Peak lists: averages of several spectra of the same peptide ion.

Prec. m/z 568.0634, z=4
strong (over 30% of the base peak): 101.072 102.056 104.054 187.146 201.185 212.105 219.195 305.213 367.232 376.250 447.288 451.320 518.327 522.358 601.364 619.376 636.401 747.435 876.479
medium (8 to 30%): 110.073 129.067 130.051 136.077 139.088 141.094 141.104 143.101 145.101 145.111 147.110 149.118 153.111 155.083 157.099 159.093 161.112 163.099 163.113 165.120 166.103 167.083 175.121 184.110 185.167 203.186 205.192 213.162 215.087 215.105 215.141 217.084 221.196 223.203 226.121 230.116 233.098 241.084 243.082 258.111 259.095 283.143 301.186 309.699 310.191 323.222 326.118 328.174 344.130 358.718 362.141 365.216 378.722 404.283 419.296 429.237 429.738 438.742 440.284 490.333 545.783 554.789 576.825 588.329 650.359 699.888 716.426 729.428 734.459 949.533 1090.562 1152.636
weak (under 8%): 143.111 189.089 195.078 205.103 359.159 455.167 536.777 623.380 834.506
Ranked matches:
1. (+304.21)-AAATQEMTLVDTPNAK(+304.21), probability 0.99
Share of listed intensity explained: 46%
Bond coverage: 12 of 15
Protein: Proline--tRNA ligase (proS, P16659)
Location: 246-261
Organism: Escherichia coli
Peak identities:
- y_1, 451.32
- y_2, 522.36
- y_3, 636.40
- y_4++, 367.23
- y_5, 834.51
- y_6, 949.53
- y_13++++, 438.74
- b_1, 376.25
- b_2, 447.29
- b_3, 518.33
- b_4, 619.38
- b_5, 747.44
- b_6, 876.48
- y_3-NH3++, 310.19
- y_4-NH3, 716.43
- y_4-NH3++, 358.72
- b_4-H2O, 601.36
- b_5-H2O, 729.43
- b_8-H2O, 1090.56
- a_2, 419.30
- a_3, 490.33
- int(PNA), 283.14
- int(EMT-H2O), 344.13
- int(TQE), 359.16
- int(EMT), 362.14
- int(TLVD), 429.24
- Q immonium, 101.07
- E immonium, 102.06
- M immonium, 104.05
- intact tag, 305.21

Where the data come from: Biological source: Escherichia coli. Method used for fragmentation: HCD.